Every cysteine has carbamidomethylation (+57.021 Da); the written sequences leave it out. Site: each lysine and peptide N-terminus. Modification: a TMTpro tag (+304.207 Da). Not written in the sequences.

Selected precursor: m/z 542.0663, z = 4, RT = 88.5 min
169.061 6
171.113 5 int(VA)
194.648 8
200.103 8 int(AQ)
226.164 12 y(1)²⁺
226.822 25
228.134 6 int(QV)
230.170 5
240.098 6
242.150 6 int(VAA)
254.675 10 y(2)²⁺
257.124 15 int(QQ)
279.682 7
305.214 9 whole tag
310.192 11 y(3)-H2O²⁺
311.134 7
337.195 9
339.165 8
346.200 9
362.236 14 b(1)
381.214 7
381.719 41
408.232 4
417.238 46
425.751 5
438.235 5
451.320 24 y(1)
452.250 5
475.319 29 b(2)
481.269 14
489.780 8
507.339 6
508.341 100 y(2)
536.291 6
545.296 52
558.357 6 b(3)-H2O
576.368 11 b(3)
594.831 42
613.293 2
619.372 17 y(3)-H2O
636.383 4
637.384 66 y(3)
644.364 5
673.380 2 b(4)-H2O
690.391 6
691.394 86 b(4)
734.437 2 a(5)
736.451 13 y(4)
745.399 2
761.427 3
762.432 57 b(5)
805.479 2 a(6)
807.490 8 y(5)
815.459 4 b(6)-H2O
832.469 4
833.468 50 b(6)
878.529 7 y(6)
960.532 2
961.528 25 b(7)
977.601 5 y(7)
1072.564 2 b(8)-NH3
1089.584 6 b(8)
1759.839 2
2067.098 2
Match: GLTDAAQQVVAAVEGK
Confidence in the match: 99%
Other contenders: none found
Modified residues: only the fixed ones | Molecular formula: C82[13C]14H163N21[15N]4O30 | Theoretical neutral mass: 2164.2349 Da | Matched intensity: 63% | Bond coverage: 15 of 15 | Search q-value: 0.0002 | Stretches of unproven order: none

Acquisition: Proteolysis was carried out with trypsin. Which instrument? Orbitrap Fusion Lumos.